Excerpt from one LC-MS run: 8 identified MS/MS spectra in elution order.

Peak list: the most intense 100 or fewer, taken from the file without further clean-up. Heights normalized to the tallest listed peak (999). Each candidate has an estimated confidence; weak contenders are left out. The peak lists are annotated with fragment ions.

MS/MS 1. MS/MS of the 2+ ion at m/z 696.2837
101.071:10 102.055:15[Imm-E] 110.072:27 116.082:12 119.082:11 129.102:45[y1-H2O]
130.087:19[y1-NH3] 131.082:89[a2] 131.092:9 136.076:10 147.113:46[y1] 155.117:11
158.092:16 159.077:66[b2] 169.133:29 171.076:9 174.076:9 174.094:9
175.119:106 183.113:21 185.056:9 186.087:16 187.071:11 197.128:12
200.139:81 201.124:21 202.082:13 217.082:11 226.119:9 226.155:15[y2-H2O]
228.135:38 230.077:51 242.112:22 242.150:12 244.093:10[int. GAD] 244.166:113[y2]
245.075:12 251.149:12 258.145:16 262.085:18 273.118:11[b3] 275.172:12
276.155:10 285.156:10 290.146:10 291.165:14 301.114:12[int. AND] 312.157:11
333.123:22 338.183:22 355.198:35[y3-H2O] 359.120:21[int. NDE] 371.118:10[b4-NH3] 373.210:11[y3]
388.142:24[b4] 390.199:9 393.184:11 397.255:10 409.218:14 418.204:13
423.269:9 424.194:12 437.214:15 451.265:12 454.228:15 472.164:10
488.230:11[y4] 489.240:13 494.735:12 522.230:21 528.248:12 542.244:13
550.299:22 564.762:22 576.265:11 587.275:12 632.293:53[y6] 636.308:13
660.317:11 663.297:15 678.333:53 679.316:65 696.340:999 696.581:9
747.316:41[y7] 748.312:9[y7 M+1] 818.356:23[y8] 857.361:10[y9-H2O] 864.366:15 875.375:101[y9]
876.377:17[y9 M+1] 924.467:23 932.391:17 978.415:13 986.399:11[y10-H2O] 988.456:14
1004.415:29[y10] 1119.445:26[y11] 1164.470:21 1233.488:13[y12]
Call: SANDEGADGSDEPK
Probability: 99%
Formula: C53H82N16O28 | Bonds covered: 11 of 13 | Stretches of unproven order: S1-A2, G9-S10

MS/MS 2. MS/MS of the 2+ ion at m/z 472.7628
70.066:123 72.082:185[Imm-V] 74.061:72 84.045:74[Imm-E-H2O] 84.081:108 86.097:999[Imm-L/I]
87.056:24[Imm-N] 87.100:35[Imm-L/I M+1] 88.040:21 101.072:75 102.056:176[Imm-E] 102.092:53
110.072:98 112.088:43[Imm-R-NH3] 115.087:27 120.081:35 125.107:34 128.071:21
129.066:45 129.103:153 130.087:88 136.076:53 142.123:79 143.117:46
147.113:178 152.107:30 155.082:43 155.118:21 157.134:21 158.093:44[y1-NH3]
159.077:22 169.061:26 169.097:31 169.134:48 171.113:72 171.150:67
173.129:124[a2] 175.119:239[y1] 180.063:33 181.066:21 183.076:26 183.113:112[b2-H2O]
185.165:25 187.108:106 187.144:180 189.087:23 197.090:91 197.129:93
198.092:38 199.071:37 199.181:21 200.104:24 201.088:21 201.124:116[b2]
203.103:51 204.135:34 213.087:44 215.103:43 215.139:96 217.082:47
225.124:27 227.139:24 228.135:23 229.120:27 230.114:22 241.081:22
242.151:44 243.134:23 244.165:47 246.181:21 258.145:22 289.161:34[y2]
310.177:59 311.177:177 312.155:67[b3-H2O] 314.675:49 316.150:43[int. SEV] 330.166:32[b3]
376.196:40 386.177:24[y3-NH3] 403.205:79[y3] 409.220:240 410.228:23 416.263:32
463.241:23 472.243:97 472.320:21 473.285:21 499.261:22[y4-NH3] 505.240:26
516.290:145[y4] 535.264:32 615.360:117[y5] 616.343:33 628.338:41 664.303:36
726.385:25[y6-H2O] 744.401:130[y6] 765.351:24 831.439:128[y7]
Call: LSEVINNR
Probability: 99%
Formula: C39H69N13O14 | Bonds covered: 7 of 7 | Stretches of unproven order: none

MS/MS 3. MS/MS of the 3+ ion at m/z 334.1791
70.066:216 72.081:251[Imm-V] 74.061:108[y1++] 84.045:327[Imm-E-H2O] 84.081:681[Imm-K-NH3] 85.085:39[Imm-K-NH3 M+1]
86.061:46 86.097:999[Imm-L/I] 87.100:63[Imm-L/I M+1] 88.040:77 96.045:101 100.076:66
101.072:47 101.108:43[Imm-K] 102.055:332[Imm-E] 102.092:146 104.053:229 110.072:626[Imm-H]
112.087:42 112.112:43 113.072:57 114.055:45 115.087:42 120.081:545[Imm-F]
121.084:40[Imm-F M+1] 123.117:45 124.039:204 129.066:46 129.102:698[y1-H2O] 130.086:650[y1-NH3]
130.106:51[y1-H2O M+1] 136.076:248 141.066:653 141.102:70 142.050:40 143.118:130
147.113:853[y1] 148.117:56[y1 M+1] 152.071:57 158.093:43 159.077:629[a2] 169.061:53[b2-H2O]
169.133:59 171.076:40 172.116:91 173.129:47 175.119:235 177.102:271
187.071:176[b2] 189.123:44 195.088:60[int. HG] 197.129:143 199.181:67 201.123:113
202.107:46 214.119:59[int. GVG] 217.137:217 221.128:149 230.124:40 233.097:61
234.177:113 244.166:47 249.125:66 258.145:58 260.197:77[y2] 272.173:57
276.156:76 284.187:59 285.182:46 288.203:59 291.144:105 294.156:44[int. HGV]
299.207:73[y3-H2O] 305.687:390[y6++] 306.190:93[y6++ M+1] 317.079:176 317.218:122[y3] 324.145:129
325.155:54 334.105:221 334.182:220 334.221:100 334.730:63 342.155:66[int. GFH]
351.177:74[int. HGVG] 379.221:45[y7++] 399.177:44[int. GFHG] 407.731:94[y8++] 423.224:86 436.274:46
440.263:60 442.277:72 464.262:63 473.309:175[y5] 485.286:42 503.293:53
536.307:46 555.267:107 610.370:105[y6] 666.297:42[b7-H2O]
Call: GEGFHGVGIK
Probability: 99%
Formula: C45H69N13O13 | Bonds covered: 7 of 9 | Stretches of unproven order: G1-E2, G6-V7

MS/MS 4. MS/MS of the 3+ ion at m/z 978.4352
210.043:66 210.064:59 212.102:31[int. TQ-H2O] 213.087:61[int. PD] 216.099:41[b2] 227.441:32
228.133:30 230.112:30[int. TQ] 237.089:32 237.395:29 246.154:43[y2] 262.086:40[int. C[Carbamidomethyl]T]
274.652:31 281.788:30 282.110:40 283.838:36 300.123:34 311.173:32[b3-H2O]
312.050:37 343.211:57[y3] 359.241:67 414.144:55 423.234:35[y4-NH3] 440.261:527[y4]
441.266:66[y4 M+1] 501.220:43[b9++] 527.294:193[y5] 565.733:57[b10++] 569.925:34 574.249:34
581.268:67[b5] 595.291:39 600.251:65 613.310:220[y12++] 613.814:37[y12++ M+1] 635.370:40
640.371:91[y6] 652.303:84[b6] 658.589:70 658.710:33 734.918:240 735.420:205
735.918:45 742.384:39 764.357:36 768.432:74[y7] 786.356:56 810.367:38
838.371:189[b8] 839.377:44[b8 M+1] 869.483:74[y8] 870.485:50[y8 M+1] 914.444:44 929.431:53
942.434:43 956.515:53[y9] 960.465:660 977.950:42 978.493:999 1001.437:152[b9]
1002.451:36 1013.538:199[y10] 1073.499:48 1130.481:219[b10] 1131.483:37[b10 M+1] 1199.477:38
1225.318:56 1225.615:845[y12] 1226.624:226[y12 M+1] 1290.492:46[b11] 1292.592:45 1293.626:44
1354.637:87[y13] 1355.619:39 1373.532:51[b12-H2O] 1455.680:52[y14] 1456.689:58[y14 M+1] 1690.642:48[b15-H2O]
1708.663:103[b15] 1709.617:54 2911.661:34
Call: SQLHDAGEYEC[Carbamidomethyl]TSTEPDGSTQLSPPAR
Probability: 99%
Formula: C120H185N35O49S | Bonds covered: 19 of 26 | Stretches of unproven order: S1-Q2, L3-D5, G7-E8, T12-S13, P16-D17, A26-R27

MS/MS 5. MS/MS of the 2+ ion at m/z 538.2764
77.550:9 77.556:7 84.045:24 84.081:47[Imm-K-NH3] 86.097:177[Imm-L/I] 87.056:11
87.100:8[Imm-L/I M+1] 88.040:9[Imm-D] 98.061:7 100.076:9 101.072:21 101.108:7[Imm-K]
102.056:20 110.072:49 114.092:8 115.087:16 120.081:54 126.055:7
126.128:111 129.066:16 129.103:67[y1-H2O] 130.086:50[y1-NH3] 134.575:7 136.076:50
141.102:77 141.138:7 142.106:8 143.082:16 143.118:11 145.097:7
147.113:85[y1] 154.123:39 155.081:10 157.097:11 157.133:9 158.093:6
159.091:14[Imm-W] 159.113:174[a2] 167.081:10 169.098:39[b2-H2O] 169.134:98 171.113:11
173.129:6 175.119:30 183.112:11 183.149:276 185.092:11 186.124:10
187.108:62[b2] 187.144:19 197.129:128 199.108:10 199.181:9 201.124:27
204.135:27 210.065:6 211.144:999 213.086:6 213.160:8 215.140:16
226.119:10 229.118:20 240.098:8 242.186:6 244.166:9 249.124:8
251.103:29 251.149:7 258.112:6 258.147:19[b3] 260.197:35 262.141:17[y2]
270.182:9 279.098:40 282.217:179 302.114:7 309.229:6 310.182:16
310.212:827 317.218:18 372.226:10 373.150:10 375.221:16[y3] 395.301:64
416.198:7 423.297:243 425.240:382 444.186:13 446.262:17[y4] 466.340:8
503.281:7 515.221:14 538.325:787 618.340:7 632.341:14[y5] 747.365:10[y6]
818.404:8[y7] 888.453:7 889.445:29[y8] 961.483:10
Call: SVAADWALDK
Probability: 90%
Formula: C48H74N12O16 | Bonds covered: 8 of 9 | Stretches of unproven order: S1-V2

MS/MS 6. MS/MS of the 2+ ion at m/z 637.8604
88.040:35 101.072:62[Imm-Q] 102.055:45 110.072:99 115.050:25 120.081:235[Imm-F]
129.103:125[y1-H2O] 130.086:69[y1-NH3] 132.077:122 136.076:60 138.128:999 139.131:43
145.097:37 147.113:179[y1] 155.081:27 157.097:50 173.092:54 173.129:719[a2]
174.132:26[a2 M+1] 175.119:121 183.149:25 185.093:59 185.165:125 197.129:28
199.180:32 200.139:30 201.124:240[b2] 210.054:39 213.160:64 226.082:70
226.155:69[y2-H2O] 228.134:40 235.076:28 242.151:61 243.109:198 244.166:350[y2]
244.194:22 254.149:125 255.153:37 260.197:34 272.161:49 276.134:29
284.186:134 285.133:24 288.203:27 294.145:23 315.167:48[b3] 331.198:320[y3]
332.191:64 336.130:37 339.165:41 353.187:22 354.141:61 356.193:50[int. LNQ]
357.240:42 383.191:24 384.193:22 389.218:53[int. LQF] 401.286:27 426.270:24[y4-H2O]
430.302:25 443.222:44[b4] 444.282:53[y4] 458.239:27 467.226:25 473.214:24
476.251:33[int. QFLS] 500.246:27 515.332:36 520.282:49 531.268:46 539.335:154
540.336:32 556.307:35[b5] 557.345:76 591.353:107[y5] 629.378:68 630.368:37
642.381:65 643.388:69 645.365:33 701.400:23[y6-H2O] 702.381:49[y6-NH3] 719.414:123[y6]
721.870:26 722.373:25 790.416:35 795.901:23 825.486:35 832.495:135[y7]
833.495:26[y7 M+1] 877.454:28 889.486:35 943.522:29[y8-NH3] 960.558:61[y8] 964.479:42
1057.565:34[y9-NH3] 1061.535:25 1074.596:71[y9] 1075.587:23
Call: SLNQLQFLSPK
Probability: 99%
Formula: C58H95N15O17 | Bonds covered: 9 of 10 | Stretches of unproven order: S1-L2

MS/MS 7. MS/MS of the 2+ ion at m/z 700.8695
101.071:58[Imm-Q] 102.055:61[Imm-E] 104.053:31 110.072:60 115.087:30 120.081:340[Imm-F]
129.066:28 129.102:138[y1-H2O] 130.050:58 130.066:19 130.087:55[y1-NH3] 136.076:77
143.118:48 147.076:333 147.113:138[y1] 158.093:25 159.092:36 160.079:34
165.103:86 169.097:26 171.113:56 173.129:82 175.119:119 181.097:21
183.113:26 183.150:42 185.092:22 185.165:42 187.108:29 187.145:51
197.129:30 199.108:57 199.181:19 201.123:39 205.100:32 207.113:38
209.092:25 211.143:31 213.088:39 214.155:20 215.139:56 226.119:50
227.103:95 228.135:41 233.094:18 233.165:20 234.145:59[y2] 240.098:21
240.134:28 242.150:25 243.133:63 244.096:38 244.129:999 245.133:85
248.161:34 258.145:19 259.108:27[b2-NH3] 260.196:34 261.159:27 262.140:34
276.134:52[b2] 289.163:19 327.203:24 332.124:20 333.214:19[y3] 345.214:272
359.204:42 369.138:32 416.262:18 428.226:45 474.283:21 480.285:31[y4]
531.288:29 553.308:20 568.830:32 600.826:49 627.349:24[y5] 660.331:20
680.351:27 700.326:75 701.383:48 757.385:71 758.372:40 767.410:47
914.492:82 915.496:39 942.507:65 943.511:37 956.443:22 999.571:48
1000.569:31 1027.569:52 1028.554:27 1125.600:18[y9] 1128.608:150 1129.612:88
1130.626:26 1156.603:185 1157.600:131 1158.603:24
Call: FQQEQLFFVSK
Probability: 90%
Formula: C67H97N15O18 | Bonds covered: 6 of 10 | Stretches of unproven order: F1-Q2, Q3-L6

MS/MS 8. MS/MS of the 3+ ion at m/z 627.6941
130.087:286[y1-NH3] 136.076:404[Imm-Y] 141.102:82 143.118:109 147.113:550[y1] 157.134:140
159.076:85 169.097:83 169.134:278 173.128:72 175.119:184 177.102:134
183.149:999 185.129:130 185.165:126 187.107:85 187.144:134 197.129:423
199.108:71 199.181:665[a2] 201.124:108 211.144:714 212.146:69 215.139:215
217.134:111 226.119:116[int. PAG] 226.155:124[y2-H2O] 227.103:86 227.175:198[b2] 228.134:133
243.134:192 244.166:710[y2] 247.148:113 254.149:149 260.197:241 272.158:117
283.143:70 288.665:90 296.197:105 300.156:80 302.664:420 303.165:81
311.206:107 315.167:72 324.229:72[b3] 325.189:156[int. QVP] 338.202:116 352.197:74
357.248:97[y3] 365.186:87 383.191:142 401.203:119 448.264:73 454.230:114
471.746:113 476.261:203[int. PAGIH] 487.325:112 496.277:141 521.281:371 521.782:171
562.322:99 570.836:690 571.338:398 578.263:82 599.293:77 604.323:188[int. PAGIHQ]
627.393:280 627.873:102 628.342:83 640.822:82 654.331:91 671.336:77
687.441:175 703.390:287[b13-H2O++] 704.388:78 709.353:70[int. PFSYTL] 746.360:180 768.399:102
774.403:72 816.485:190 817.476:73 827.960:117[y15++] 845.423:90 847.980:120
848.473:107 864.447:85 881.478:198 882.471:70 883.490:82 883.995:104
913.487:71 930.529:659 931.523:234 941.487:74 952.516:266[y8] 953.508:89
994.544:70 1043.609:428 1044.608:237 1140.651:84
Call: ILPAGIHQVPFSYTLPK
Probability: 90%
Formula: C91H141N21O22 | Bonds covered: 6 of 16 | Stretches of unproven order: A4-V9, P10-T14
Probably co-isolated: LPLNESLNLLK, charge 2, m/z 627.38; its peaks: b2 211.144, y2 260.197, y4 487.325, y6 687.441, y7 816.485, b8 881.478, y8 930.529, y9 1043.609

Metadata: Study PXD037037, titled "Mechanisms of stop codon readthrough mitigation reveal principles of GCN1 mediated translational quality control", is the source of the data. Species in the dataset: Caenorhabditis elegans and Homo sapiens. Digestion protease: trypsin. Fragment spectra were generated by HCD and measured on Q Exactive HF.